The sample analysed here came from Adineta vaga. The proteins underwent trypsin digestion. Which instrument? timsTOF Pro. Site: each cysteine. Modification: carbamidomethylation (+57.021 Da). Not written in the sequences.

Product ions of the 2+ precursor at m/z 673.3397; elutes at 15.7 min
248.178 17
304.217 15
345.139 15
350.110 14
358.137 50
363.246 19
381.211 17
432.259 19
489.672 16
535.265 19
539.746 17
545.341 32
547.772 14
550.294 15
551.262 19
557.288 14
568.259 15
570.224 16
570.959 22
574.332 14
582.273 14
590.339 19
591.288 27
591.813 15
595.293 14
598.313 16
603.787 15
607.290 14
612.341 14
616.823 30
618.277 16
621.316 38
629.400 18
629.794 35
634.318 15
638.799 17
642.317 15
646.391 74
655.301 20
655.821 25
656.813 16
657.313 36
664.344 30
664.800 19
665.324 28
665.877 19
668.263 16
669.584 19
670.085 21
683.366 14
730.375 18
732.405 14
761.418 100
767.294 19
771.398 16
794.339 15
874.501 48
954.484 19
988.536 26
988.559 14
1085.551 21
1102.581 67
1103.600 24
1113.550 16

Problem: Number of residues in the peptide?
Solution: The peptide has 11 residues.

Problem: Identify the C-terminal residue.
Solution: Arginine (R)

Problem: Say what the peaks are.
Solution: 432.259 = y3 +EKR, 545.341 = y4 +I, 646.391 = y5 +T, 761.418 = y6 +D, 381.211 = y6++, 874.501 = y7 +L, 988.536 = y8 +N, 1102.581 = y9 +N, 358.137 = b3 +NEN, 1085.551 = y9-NH3

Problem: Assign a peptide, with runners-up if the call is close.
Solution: {"NENNLDTIEKR": 0.99}

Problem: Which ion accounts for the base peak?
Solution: m/z 761.418: y6, the last 6 residues (DTIEKR), charge 1+.

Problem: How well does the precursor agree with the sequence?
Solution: With a calculated m/z of 673.3390, the error comes to +1.1 ppm.